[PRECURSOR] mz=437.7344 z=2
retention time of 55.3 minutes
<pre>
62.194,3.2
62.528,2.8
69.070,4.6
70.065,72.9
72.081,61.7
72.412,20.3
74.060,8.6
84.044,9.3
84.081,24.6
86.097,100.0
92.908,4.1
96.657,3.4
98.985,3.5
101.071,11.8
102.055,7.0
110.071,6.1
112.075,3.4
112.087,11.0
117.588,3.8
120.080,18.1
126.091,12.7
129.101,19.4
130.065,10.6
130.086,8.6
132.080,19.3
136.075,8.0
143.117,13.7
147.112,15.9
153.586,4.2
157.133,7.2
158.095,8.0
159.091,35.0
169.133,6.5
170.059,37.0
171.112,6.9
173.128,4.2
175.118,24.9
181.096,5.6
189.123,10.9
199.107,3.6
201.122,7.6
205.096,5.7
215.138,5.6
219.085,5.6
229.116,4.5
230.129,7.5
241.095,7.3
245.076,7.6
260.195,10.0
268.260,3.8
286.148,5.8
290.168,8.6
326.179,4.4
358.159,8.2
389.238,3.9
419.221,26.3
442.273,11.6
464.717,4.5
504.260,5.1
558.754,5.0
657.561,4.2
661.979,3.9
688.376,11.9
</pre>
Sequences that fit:
1. WAIDELK 98%
Modified residues: none
Theoretical neutral mass: 873.4596 Da
Precursor error: -6.1 ppm
Bond coverage: 5 of 6
Protein: Molybdopterin synthase catalytic subunit (NITMOv2_1438, A0A0K2GA93)
Protein positions: 230-236
Organism: Nitrospira moscoviensis
Precursor neutral mass: 873.454 Da
Assignments: 86.097 -> Imm-L/I; 159.091 -> Imm-W; 84.081 -> Imm-K-NH3; 129.101 -> y1-H2O; 147.112 -> y1; 688.376 -> y6; 260.195 -> y2; 84.044 -> Imm-E-H2O; 130.086 -> y1-NH3; 358.159 -> IDE internal; 230.129 -> a2; 102.055 -> Imm-E; 504.260 -> y4; 389.238 -> y3

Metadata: The sample under study is from Nitrospira moscoviensis. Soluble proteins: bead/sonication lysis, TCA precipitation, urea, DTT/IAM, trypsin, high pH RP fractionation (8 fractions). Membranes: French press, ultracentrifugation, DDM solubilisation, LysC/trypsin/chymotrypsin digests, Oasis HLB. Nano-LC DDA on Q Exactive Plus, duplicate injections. The proteins were cleaved with trypsin.